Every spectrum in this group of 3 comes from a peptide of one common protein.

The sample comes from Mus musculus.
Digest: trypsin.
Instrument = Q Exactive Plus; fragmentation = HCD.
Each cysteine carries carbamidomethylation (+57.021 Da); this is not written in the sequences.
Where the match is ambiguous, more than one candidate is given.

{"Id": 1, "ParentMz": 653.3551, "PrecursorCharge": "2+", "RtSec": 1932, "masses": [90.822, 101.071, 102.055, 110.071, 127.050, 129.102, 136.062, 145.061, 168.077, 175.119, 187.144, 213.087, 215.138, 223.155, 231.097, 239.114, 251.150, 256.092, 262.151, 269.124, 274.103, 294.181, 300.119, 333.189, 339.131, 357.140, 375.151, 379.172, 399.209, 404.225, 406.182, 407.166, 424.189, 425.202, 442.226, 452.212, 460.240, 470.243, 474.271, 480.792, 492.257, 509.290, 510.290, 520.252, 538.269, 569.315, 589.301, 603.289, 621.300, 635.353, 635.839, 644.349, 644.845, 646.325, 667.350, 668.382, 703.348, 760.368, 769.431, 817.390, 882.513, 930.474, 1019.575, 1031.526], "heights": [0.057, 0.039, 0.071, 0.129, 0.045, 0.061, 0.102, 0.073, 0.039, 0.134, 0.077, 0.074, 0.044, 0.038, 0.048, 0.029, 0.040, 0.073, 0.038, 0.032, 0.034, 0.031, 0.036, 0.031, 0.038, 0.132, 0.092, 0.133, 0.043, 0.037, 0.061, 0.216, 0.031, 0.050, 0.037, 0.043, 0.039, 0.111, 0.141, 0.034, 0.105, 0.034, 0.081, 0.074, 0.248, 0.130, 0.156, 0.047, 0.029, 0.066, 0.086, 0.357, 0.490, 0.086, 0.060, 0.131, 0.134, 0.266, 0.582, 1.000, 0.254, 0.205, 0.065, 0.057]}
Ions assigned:
175.119: y1+
262.151: y2+
399.209: y3+
470.243: y4+
569.315: y5+
668.382: y6+
769.431: y7+
882.513: y8+
1019.575: y9+
510.290: y9++
424.189: b4+
168.077: b2-H2O+
269.124: b3-H2O+
406.182: b4-H2O+
407.166: b4-NH3+
520.252: b5-NH3+
621.300: b6-NH3+
101.071: a1+
644.349: prec-H2O++
644.845: prec-NH3++
187.144: internal IT-CO
215.138: internal IT
223.155: internal HI-CO
239.114: internal TH
251.150: internal HI
110.071: immonium H
Suggested sequence: QGTHITVVAHSR
Estimated probability: 99%

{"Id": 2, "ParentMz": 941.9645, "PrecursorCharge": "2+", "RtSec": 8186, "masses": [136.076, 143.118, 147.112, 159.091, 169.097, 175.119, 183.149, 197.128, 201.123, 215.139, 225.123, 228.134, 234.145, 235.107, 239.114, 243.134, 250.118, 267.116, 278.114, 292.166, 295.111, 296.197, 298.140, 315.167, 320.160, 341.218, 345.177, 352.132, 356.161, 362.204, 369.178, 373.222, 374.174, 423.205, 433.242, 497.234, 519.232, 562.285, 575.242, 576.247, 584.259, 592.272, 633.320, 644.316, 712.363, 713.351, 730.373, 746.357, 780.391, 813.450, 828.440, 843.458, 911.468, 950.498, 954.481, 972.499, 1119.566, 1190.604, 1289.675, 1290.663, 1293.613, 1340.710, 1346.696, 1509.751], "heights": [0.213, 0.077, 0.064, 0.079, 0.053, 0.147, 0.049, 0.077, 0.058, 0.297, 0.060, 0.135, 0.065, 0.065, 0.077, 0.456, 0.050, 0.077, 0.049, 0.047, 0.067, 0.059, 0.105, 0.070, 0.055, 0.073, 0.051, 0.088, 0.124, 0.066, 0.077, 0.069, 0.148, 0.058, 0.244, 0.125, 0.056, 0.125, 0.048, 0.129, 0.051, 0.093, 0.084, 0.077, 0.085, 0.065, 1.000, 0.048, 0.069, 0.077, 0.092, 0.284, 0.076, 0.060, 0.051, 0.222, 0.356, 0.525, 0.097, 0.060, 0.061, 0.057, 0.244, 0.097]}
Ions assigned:
147.112: y1+
234.145: y2+
362.204: y3+
433.242: y4+
562.285: y5+
633.320: y6+
730.373: y7+
843.458: y8+
972.499: y9+
1119.566: y10+
1190.604: y11+
1289.675: y12+
1346.696: y13+
1509.751: y14+
243.134: b2+
374.174: b3+
345.177: y3-NH3+
712.363: y7-H2O+
713.351: y7-NH3+
954.481: y9-H2O+
225.123: b2-H2O+
356.161: b3-H2O+
519.232: b4-H2O+
576.247: b5-H2O+
746.357: b7-H2O+
215.139: a2+
169.097: internal PA
228.134: internal GVA
267.116: internal MY-CO
295.111: internal MY
298.140: internal PAE
320.160: internal YGV
352.132: internal MYG
369.178: internal PAEA
497.234: internal PAEAQ
136.076: immonium Y
Suggested sequence: ELMYGVAFELPAEAQSK
Estimated probability: 99%

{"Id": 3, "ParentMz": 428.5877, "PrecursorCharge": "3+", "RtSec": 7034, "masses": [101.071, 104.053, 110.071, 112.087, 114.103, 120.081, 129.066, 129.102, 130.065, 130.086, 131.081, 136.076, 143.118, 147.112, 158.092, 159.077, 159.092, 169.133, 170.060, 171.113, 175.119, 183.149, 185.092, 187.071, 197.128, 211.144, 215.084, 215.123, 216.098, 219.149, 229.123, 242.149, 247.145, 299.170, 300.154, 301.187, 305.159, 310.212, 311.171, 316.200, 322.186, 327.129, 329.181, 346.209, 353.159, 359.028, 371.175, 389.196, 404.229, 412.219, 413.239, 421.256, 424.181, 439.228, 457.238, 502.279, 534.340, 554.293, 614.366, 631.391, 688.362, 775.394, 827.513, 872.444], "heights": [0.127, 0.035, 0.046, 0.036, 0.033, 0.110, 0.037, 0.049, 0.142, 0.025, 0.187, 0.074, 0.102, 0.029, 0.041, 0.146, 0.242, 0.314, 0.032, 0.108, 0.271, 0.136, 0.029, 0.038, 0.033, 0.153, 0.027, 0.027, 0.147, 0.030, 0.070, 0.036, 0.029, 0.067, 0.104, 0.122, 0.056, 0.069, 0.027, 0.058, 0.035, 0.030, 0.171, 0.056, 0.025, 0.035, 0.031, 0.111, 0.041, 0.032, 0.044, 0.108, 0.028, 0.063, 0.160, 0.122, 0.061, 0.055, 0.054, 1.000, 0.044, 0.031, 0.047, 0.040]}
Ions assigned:
175.119: y1+
322.186: y2+
421.256: y3+
534.340: y4+
631.391: y5+
316.200: y5++
827.513: y7+
159.077: b2+
216.098: b3+
329.181: b4+
457.238: b5+
554.293: b6+
158.092: y1-NH3+
305.159: y2-NH3+
404.229: y3-NH3+
614.366: y5-NH3+
311.171: b4-H2O+
439.228: b5-H2O+
131.081: a2+
301.187: a4+
129.066: internal AG
143.118: internal GL-CO
169.133: internal PV-CO
171.113: internal GL
183.149: internal PI-CO
197.128: internal PV
211.144: internal PI
219.149: internal VF-CO
242.149: internal LQ
247.145: internal VF
299.170: internal GLQ
310.212: internal VPI
101.071: immonium Q
112.087: immonium R-NH3
120.081: immonium F
Suggested sequence: SAGLQPVPIVFR
Estimated probability: 99%

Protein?
Pyruvate dehydrogenase E1 component subunit beta, mitochondrial (Pdhb, Q9D051).

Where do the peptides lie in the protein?
SAGLQPVPIVFR (134-145), ELMYGVAFELPAEAQSK (203-219), QGTHITVVAHSR (233-244).

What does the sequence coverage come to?
Coverage: 41 of 359 residues, 11%.